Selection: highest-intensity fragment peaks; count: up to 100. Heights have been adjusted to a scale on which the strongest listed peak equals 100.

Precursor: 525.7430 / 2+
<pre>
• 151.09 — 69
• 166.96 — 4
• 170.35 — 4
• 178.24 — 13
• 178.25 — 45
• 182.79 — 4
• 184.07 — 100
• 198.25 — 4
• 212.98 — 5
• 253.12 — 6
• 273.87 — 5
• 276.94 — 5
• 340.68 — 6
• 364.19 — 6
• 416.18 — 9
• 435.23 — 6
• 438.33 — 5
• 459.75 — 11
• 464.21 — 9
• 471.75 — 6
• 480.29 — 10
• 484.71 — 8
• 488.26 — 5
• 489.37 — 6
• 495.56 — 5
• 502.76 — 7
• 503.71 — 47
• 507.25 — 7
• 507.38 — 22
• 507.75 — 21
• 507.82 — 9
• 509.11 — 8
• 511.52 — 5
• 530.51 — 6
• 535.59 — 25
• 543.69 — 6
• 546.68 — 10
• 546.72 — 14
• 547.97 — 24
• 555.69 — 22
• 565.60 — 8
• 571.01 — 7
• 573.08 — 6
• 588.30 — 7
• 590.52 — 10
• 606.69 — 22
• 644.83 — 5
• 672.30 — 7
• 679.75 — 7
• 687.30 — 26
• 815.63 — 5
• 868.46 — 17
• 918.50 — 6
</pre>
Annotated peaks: 253.12 -> y2 +SF, 416.18 -> y3 +Y, 687.30 -> y6 +PSS, 364.19 -> b3 +SYL
ID: SYLPSSYSF, probable
Monoisotopic mass: 1049.4706 Da | Precursor error: +0.8 ppm | Matched intensity: 6% | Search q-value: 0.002 | Residues whose order the peaks leave open: S1-L3, P4-S6, S8-F9

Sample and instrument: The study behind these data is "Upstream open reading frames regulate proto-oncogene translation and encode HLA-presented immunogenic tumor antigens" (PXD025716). The sample was sourced from Homo sapiens. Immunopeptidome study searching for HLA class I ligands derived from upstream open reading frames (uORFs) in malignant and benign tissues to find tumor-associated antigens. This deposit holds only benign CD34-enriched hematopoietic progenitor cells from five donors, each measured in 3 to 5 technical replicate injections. Recorded for this sample: material: CD34-enriched hematopoietic progenitor cells from mobilized blood; clinical group: benign (no hematological malignancy); extract: HLA class I peptides (W6/32 immunoaffinity); method: nano-LC-MS/MS, Orbitrap Fusion Lumos, CID, positive. Digestion protocol: none (no protease). The experiment used CID for fragmentation.